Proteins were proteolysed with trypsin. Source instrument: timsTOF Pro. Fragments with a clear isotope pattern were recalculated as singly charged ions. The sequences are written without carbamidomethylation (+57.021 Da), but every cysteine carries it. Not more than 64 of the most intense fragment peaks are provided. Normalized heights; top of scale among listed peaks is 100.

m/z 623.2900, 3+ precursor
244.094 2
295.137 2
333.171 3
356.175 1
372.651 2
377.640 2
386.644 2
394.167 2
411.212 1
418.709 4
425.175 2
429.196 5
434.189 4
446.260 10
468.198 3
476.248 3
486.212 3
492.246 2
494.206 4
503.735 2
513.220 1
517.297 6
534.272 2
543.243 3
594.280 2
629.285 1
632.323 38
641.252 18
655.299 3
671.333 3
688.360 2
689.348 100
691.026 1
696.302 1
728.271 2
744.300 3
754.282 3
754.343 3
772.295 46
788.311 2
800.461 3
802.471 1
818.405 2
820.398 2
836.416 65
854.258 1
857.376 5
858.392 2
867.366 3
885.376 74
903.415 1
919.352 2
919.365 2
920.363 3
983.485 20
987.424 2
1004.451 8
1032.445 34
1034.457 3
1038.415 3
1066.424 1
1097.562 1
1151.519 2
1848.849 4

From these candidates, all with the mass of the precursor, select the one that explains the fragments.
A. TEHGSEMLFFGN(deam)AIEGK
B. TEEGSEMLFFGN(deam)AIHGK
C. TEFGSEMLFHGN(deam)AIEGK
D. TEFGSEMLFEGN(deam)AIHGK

Answer: A, TEHGSEMLFFGN(deam)AIEGK. Tally of matched b and y ions: 15 for A, 0 for B, 5 for C and 0 for D.

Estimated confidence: confident, 99%
Matched peaks: 244.094 is int GN(deam)A; 333.171 is y3; 377.640 is b7-H2O^2; 386.644 is b7^2; 418.709 is y8^2; 425.175 is b4; 429.196 is int N(deam)AIE; 434.189 is b8-H2O^2; 446.260 is y4; 492.246 is y9^2; 494.206 is b5-H2O; 517.297 is y5; 632.323 is y6; 641.252 is b6; 671.333 is y7-H2O; 689.348 is y7; 744.300 is a7; 754.282 is b7-H2O; 772.295 is b7; 818.405 is y8-H2O; 836.416 is y8; 857.376 is a8; 867.366 is b8-H2O; 885.376 is b8; 983.485 is y9; 1004.451 is a9; 1032.445 is b9